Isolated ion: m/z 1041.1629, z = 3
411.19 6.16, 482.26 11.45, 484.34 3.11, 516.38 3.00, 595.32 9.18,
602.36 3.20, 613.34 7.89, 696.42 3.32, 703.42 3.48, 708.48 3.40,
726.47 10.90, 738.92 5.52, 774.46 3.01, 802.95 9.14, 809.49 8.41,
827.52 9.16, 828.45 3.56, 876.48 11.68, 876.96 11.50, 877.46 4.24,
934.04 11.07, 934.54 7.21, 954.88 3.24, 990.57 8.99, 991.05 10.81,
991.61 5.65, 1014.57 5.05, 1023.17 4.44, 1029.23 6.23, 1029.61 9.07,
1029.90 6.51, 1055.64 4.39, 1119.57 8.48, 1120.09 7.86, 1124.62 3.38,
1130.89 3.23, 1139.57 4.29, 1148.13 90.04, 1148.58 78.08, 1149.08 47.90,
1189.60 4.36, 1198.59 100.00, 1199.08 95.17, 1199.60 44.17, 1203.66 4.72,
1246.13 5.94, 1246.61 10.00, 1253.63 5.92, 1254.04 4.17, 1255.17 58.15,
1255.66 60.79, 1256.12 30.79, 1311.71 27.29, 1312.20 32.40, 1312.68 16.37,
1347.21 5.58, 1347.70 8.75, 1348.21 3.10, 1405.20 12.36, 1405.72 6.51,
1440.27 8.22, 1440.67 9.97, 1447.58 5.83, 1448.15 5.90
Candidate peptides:
1. ELADALLTGEELDFGAASDGDGDRNMILGR 99%
Calculated mass: 3120.4670 Da | Precursor error: -0.0 ppm | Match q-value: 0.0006 | Stretches of unproven order: E1-L2, A3-D4, S18-D19, G20-D21, G22-R30
What each peak is:
  411.19 b4-H2O
  482.26 b5-H2O
  516.38 y9^2
  595.32 b6-H2O
  602.36 y11^2
  613.34 b6
  708.48 b7-H2O
  726.47 b7
  738.92 y14^2
  774.46 y15^2
  802.95 y16^2
  809.49 b8-H2O
  827.52 b8
  828.45 b8 13C
  876.48 y17^2
  934.04 y18^2
  990.57 y19^2
  1014.57 y9-NH3
  1119.57 y21^2
  1124.62 b11-H2O
  1148.13 y22^2
  1189.60 y23-H2O^2
  1198.59 y23^2
  1203.66 y11
  1246.13 y24-H2O^2
  1255.17 y24^2
  1255.66 b12
  1311.71 y25^2
  1347.21 y26^2
  1405.72 y13
  1440.67 y28^2

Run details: The sample analysed here came from Acidithiobacillus caldus. The sample: material: planktonic cells. Proteins were proteolysed with trypsin. The mass spectrometer used for acquisition was LTQ Orbitrap Elite. Expect fragment mass errors of up to 0.5 m/z.